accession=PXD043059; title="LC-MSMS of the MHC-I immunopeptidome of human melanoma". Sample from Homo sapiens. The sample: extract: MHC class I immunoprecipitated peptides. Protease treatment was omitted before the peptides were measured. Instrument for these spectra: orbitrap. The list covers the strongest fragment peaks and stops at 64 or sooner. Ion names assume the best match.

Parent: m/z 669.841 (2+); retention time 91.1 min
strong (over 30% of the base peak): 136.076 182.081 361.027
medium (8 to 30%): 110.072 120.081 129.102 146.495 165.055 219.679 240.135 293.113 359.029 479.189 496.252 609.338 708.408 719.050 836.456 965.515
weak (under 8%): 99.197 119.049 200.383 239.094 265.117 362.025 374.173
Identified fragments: 136.076: imm. Y; 182.081: y1; 265.117: int. YE-CO; 293.113: int. YE; 374.173: b3; 496.252: y4; 609.338: y5; 708.408: y6; 836.456: y7; 965.515: y8
Sequences that fit:
1. (pyro)-QVYEQVLRSAY (confidence 0.99)
Theoretical neutral mass: 1337.6616 Da
Explained intensity: 59%
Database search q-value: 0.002
Observed mass: 1337.667 Da